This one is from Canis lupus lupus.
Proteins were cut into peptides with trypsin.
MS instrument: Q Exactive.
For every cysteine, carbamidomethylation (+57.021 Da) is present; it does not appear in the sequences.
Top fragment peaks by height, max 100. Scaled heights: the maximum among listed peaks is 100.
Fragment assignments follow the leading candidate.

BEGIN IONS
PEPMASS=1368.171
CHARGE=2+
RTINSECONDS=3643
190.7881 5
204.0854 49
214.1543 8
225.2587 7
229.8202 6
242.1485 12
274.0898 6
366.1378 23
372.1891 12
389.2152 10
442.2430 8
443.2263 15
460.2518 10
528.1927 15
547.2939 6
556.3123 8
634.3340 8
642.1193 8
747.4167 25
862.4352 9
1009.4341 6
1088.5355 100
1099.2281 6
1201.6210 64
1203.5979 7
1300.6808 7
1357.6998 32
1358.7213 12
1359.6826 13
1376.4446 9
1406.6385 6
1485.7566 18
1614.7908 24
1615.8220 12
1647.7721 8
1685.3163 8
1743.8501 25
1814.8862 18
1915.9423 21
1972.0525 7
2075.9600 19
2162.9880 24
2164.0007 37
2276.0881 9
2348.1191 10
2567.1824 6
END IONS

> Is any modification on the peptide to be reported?
Negative.

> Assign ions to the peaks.
547.2939 is y4, 634.3340 is y5 +S, 747.4167 is y6 +L, 862.4352 is y7 +D, 1088.5355 is y9 +PE, 1201.6210 is y10 +L, 1300.6808 is y11 +V, 1357.6998 is y12 +G, 1485.7566 is y13 +Q, 1614.7908 is y14 +E, 1743.8501 is y15 +E, 1814.8862 is y16 +A, 1915.9423 is y17 +T, 2075.9600 is y18 +C, 2162.9880 is y19 +S, 2276.0881 is y20 +L, 242.1485 is b2 +QL, 389.2152 is b3 +F, 460.2518 is b4 +A, 1647.7721 is b15, 372.1891 is b3-NH3, 442.2430 is b4-H2O, 443.2263 is b4-NH3, 556.3123 is b5-NH3, 214.1543 is a2, 2164.0007 is y19 13C

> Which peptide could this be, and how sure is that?
  QLFALSCTAEEQGVLPEDLSCVIR - 99%

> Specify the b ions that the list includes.
b2, b3, b4 and b15.

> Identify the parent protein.
Guanine nucleotide-binding protein G(i) subunit alpha-2 (GNAI2, P38400), residues 106 to 129.

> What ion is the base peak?
For m/z 1088.5355, the assignment is y9: the last 9 residues (PEDLSCVIR), charge 1+.